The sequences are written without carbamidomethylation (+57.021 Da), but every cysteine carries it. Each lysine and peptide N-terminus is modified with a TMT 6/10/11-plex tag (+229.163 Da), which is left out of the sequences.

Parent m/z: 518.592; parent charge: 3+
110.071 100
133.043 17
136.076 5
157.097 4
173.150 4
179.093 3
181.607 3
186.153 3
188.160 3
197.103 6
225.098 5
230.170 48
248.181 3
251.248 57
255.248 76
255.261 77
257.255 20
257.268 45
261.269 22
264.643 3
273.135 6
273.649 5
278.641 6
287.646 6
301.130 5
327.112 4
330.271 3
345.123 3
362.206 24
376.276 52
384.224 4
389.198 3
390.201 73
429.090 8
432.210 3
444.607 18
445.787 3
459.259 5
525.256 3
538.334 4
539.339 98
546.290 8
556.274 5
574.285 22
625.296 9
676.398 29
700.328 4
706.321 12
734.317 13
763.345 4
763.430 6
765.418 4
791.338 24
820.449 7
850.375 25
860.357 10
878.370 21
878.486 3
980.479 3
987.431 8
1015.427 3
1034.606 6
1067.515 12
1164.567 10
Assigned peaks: y1 +K at 376.276; y2 +Y at 539.339; y3 +H at 676.398; y4 +S at 763.430; y5 +G at 820.449; y6 +C at 980.479; y7 +S at 1067.515; y8 +P at 1164.567; b1 +C at 390.201; b3 +PS at 574.285; b4 +C at 734.317; b5 +G at 791.338; b6 +S at 878.370; b7 +H at 1015.427; y7-H2O^2 at 525.256; b3-H2O at 556.274; b6-H2O at 860.357; a1 at 362.206; a2 at 459.259; a3 at 546.290; a4 at 706.321; a5 at 763.345; a6 at 850.375; a7 at 987.431; internal-SH-CO at 197.103; internal-SH at 225.098; internal-HY-CO at 273.135; internal-HY at 301.130; internal-PSC-H2O at 327.112; internal-PSC at 345.123; immonium H at 110.071; immonium C(cam) at 133.043; immonium Y at 136.076; whole tag at 230.170
Peptide call: CPSCGSHYK
Conf.: 0.99
Lower-ranked matches: none close
Mods: only the fixed ones | Share of listed intensity explained: 62% | Bonds covered: 8 of 8 | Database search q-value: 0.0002 | Precursor neutral mass: 1552.754 Da | Residues the ladder does not order: none

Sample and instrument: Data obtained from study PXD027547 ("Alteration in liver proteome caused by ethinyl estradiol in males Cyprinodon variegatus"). Sample from Cyprinodon variegatus. Sample conditions: run type: fraction series; material: liver; sex: male; TMT mix: 5 ethinyl estradiol 100 ng/L pools and 5 solvent control (DMSO) pools; time: 7 days exposure. Proteins were digested with trypsin. Note that the instrument was LTQ Orbitrap Elite.